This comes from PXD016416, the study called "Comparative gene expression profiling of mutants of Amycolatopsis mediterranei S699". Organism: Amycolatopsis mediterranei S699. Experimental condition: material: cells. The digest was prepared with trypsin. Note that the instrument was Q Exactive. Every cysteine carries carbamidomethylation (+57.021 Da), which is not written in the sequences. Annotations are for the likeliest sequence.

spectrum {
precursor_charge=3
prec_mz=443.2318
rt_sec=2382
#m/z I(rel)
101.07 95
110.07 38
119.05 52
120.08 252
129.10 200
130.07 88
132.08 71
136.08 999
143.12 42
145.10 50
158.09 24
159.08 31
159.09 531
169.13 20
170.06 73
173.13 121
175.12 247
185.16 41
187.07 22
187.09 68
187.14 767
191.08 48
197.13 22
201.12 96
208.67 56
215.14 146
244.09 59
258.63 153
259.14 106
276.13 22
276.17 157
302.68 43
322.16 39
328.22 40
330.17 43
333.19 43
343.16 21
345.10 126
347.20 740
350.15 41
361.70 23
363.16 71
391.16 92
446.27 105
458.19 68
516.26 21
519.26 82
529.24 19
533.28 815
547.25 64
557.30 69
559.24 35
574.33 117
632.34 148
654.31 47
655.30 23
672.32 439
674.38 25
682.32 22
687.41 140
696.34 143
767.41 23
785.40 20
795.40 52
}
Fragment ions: 175.12 y1 +R | 276.17 y2 +T | 347.20 y3 +A | 533.28 y4 +W | 696.34 y5 +Y | 632.34 b6 | 795.40 b7 +Y | 158.09 y1-NH3 | 259.14 y2-NH3 | 330.17 y3-NH3 | 516.26 y4-NH3 | 258.63 y4-NH3++ | 767.41 a7 | 159.08 int. DA-CO | 187.07 int. DA | 244.09 int. DAG | 276.13 int. AGF | 322.16 int. YW-CO | 350.15 int. YW | 391.16 int. DAGF | 120.08 imm F | 136.08 imm Y | 159.09 imm W
Rank 1: LKDAGFYWATR
Match confidence: confident
Modifications: none; Chemical formula: C63H90N16O16; Species: Amycolatopsis mediterranei; Precursor neutral mass: 1326.674 Da; Residues the ladder does not order: L1-F6